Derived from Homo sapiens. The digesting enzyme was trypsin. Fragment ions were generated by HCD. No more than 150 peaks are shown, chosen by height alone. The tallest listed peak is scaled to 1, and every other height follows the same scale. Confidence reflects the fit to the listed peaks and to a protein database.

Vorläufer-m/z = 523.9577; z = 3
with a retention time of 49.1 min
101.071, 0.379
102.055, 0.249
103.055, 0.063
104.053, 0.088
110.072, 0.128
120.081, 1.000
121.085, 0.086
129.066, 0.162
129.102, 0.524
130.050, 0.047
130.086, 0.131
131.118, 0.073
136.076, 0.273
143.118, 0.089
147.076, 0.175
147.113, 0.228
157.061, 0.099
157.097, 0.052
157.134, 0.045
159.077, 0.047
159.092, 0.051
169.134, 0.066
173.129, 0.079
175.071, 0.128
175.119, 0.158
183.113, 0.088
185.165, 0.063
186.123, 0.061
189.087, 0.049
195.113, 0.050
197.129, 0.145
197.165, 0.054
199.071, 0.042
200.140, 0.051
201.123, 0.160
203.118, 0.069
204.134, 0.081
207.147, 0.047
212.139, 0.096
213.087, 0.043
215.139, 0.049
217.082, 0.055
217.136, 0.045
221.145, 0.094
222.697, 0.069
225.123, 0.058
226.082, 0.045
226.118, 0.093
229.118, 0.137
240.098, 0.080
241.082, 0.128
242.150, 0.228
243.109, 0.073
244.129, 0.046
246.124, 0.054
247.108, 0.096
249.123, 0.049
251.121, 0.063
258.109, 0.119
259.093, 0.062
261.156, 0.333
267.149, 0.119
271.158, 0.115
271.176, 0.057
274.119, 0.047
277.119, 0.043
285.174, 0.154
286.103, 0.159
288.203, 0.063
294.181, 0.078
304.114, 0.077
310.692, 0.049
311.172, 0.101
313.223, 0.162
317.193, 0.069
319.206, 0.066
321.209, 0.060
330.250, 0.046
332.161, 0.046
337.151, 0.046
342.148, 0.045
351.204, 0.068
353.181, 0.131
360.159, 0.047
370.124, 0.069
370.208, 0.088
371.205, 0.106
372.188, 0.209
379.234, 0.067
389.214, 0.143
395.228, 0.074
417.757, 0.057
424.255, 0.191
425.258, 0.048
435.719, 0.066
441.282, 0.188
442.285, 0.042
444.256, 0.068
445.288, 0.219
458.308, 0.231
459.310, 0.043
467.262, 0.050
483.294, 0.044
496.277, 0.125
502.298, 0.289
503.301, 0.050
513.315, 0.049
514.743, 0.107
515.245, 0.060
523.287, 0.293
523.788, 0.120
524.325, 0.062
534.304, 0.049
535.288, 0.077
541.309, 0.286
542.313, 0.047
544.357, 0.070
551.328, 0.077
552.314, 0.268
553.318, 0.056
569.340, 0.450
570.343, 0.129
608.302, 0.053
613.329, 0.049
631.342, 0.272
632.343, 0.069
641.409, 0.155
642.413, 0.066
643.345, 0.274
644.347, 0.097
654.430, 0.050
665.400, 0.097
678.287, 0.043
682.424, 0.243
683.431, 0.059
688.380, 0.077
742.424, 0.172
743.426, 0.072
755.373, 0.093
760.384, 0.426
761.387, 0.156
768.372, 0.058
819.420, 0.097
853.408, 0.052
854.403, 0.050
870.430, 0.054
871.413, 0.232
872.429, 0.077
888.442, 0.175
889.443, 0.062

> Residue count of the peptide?
13 amino acid residues.

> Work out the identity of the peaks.
101.07 [imm. Q], 102.06 [imm. E], 129.10 [y1-H2O], 130.09 [y1-NH3], 147.11 [y1], 183.11 [b2-NH3], 195.11 [y3++], 200.14 [b2], 212.14 [b4-H2O++], 221.15 [b4++], 244.13 [y2-NH3], 261.16 [y2], 285.17 [b5++], 313.22 [b3], 370.21 [internal-LQQ], 371.21 [y3-H2O], 372.19 [y3-NH3], 389.21 [y3], 424.26 [b4-NH3], 425.26 [b4-NH3 iso1], 435.72 [y7-H2O++], 441.28 [b4], 442.29 [b4 iso1], 483.29 [internal-LQQL], 502.30 [y4], 503.30 [y4 iso1], 551.33 [b5-H2O], 552.31 [b5-NH3], 553.32 [b5-NH3 iso1], 569.34 [b5], 570.34 [b5 iso1], 613.33 [y5-H2O], 631.34 [y5], 632.34 [y5 iso1], 654.43 [a6], 665.40 [b6-NH3], 682.42 [b6], 683.43 [b6 iso1], 760.38 [y6], 761.39 [y6 iso1], 870.43 [y7-H2O], 871.41 [y7-NH3], 888.44 [y7], 889.44 [y7 iso1]

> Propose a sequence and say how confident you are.
KALQQLQEELQNK
ID confidence: very strong
Likely also present: SSEVFTTFK/2 at m/z 523.26, with 175.07 [b2], 294.18 [y2], 304.11 [b3], 395.23 [y3], 496.28 [y4], 643.35 [y5]